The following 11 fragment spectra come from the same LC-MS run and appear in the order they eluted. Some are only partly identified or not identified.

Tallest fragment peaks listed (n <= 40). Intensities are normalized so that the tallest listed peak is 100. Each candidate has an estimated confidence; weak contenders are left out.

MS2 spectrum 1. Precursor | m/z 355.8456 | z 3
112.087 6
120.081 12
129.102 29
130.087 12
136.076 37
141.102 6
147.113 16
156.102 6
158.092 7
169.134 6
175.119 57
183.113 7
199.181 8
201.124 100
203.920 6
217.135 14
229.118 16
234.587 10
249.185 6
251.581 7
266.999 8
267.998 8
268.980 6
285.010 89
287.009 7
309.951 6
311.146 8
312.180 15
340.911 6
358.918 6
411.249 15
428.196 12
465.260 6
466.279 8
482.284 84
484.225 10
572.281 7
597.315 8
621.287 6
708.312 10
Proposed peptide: IPFSHH(cam)DR (confidence 0.65) / IPFSHHD(cam)R (confidence 0.05) / something unlisted (confidence 0.30)
The site of the modification is ambiguous.
Observed mass: 1064.515 Da
Fragment matches (first sequence): 175.119 y1 | 484.225 y3 | 621.287 y4 | 311.146 y4²⁺ | 708.312 y5 | 428.196 y6²⁺ | 158.092 y1-NH3 | 112.087 imm R-NH3 | 120.081 imm F

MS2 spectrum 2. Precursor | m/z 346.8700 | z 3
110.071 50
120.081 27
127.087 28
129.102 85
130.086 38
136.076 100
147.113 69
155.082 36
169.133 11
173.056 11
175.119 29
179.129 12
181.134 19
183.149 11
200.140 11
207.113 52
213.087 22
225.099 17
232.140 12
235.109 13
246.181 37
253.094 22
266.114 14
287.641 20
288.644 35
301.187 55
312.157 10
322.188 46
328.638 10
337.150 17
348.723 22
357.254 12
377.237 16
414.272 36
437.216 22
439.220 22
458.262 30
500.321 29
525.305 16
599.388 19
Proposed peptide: LGN(deam)GPVAKPGK (confidence 0.95)
Modifications: deamidation on N3 | Precursor error: +1.2 ppm | From protein: FK506-binding protein (FKBP45, Q4JI71) | Observed mass: 1037.588 Da
Fragment matches: 147.113 y1 | 301.187 y3 | 500.321 y5 | 599.388 y6 | 348.723 y7²⁺ | 377.237 y8²⁺ | 129.102 y1-H2O | 130.086 y1-NH3

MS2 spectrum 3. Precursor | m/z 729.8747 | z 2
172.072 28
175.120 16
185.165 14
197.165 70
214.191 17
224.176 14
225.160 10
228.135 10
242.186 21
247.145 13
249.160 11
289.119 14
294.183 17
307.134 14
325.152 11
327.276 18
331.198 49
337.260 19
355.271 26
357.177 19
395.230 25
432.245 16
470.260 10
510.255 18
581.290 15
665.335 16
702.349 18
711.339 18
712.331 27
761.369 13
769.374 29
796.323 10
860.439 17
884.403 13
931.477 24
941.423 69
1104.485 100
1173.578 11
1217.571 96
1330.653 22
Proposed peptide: GNINQAVDDVTPSK at M+1 (confidence 0.90)
Modifications: none | Observed mass: 1457.735 Da (M+1 peak)
Fragment matches: 331.198 y3 | 432.245 y4 | 761.369 y7 | 860.439 y8 | 931.477 y9 | 1173.578 y11 | 172.072 b2

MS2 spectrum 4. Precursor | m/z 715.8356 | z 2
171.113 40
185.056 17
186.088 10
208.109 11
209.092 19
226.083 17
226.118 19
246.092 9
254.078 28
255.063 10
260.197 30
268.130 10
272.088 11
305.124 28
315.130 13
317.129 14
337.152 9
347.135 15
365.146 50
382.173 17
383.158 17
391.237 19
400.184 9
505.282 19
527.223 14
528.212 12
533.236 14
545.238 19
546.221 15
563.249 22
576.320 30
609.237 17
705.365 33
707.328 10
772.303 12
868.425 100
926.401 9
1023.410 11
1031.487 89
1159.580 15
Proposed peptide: (ac)-DNKYYEANMIK (confidence 0.80) / something unlisted (confidence 0.20)
Observed mass: 1429.657 Da
Fragment matches: 260.197 y2 | 391.237 y3 | 505.282 y4 | 576.320 y5 | 705.365 y6 | 868.425 y7 | 1031.487 y8 | 1159.580 y9 | 272.088 b2 | 400.184 b3 | 563.249 b4 | 926.401 b7 | 254.078 b2-H2O | 255.063 b2-NH3 | 382.173 b3-H2O | 383.158 b3-NH3 | 545.238 b4-H2O | 546.221 b4-NH3 | 1023.410 b8-NH3 | 707.328 precursor-NH3²⁺ | 186.088 int AN | 246.092 int NM | 315.130 int EAN | 317.129 int ANM

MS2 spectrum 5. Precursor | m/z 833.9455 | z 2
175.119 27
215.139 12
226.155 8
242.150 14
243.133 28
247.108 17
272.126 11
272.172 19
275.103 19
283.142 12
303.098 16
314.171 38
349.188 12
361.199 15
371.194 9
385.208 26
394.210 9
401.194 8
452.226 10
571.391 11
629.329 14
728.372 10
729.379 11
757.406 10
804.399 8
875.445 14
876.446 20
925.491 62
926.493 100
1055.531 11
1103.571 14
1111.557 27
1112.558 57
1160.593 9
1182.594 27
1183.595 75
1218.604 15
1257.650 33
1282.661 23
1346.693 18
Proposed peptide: LEAAVAGEPAPAVEWR at M+1 (confidence 0.90)
Modifications: none | Observed mass: 1665.876 Da (M+1 peak)
Fragment matches: 175.119 y1 | 361.199 y2 | 757.406 y6 | 925.491 y8 | 1111.557 y10 | 1182.594 y11 | 243.133 b2 | 314.171 b3 | 385.208 b4 | 215.139 a2 | 242.150 int AAV | 272.126 int EAA | 371.194 int EAAV | 926.493 y8 M+1 | 1112.558 y10 M+1 | 1183.595 y11 M+1

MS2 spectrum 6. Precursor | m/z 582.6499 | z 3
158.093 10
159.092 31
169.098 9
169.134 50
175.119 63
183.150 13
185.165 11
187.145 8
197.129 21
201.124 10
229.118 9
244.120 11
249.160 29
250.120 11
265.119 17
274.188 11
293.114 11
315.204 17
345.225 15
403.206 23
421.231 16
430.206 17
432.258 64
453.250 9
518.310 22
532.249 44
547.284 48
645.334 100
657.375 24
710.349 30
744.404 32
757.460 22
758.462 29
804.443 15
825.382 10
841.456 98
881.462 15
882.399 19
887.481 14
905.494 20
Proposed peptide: KVSWK(fo)FTPVLENNR (confidence 0.85) / something unlisted (confidence 0.15)
Modifications: formylation on K5 | Precursor error: +1.0 ppm | Observed mass: 1744.928 Da
Fragment matches: 175.119 y1 | 403.206 y3 | 532.249 y4 | 645.334 y5 | 744.404 y6 | 841.456 y7 | 421.231 y7²⁺ | 315.204 b3 | 657.375 b5 | 804.443 b6 | 905.494 b7 | 453.250 b7²⁺ | 158.093 y1-NH3 | 887.481 b7-H2O | 169.134 int PV-CO | 197.129 int PV | 430.206 int SWK(fo) | 159.092 imm W

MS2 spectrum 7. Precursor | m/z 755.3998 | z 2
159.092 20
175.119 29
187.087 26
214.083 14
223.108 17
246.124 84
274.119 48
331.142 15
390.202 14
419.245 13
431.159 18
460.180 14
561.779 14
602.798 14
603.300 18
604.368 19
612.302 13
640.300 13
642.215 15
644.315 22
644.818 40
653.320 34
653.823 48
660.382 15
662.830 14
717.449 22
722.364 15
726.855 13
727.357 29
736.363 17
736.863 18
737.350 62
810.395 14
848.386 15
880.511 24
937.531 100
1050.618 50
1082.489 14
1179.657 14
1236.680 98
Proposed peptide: SWGELGYIK(cam)MIR (confidence 0.75) / something unlisted (confidence 0.25)
Observed mass: 1508.785 Da
Fragment matches: 175.119 y1 | 419.245 y3 | 717.449 y5 | 880.511 y6 | 937.531 y7 | 1050.618 y8 | 1179.657 y9 | 1236.680 y10 | 274.119 b2 | 331.142 b3 | 460.180 b4 | 602.798 b10-H2O²⁺ | 246.124 a2 | 159.092 imm W | 603.300 b10-H2O²⁺ M+1

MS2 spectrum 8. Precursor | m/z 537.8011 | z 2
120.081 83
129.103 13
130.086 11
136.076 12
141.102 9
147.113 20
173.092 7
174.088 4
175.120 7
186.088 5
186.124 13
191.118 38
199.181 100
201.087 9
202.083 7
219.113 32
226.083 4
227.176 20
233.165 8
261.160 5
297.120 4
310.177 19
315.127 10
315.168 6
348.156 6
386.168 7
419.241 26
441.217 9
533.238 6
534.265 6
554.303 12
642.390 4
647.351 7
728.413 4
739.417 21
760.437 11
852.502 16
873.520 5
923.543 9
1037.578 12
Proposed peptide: NSLLLDPFR (confidence 0.99)
Modifications: none | Precursor error: +0.7 ppm | From protein: Serine protease nudel (692672, A0A8R2C6P3) | Observed mass: 1073.588 Da | Termini: one end was not made by the enzyme
Fragment matches: 175.120 y1 | 419.241 y3 | 534.265 y4 | 647.351 y5 | 760.437 y6 | 873.520 y7 | 202.083 b2 | 315.168 b3 | 174.088 a2 | 120.081 imm F

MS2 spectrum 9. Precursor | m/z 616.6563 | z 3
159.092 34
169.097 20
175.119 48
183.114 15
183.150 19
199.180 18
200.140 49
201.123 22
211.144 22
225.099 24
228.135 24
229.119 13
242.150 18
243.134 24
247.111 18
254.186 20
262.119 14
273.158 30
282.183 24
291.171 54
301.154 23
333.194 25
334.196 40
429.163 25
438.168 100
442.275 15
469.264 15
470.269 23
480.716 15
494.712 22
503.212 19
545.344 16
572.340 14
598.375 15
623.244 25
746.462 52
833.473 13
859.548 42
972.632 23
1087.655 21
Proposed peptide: HSDAPDHDLLMTIILR at M+1 (confidence 0.90)
Modifications: none | From protein: Nuclear receptor-binding protein homolog (A0A8R2LY31) | Observed mass: 1846.947 Da (M+1 peak)
Fragment matches: 175.119 y1 | 746.462 y6 | 859.548 y7 | 972.632 y8 | 1087.655 y9 | 225.099 b2 | 623.244 b6 | 438.168 b8²⁺ | 494.712 b9²⁺ | 429.163 b8-H2O²⁺

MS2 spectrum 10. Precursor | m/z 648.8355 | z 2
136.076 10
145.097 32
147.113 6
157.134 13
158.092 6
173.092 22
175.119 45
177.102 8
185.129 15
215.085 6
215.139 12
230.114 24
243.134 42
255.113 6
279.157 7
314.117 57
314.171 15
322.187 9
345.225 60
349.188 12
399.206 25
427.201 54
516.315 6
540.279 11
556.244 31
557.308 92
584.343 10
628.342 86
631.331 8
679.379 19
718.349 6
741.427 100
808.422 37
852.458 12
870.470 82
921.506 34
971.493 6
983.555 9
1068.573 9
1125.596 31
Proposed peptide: C(pyrocam)VALELAPDGIR (confidence 0.70) / something unlisted (confidence 0.30)
Observed mass: 1295.656 Da
Fragment matches: 175.119 y1 | 345.225 y3 | 557.308 y5 | 628.342 y6 | 741.427 y7 | 870.470 y8 | 983.555 y9 | 314.117 b3 | 427.201 b4 | 556.244 b5 | 158.092 y1-NH3 | 540.279 y5-NH3 | 852.458 y8-H2O | 215.085 a2 | 399.206 a4 | 157.134 int AL-CO | 185.129 int AL | 215.139 int LE-CO | 243.134 int LE | 314.171 int ALE

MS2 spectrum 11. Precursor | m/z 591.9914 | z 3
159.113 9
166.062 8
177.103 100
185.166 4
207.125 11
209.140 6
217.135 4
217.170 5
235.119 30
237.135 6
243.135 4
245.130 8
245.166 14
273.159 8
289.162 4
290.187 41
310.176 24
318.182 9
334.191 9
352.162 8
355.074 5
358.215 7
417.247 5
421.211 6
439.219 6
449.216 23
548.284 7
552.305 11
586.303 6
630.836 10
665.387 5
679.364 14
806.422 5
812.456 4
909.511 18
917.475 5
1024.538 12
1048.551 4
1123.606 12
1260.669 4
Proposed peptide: (cam)-FLVPHVDPFILEYK (confidence 0.70) / something unlisted (confidence 0.30)
Observed mass: 1772.952 Da
Fragment matches: 310.176 y2 | 439.219 y3 | 552.305 y4 | 665.387 y5 | 812.456 y6 | 909.511 y7 | 1024.538 y8 | 1123.606 y9 | 1260.669 y10 | 630.836 y10²⁺ | 679.364 y11²⁺ | 318.182 b2 | 417.247 b3 | 421.211 y3-H2O | 177.103 a1 | 290.187 a2 | 207.125 int PH-CO | 209.140 int HV-CO | 217.135 int PF-CO | 235.119 int PH | 237.135 int HV | 243.135 int LE | 245.130 int PF | 334.191 int VPH | 352.162 int HVD | 358.215 int PFI | 449.216 int PHVD

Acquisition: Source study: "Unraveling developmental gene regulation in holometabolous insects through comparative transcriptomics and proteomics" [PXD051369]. Species: Bombyx mori. Experimental condition: material: whole animal; time: egg, freshly laid (white); stage: egg. Proteins were subjected to digestion with trypsin. Instrument: Orbitrap Exploris 480; fragmentation: HCD.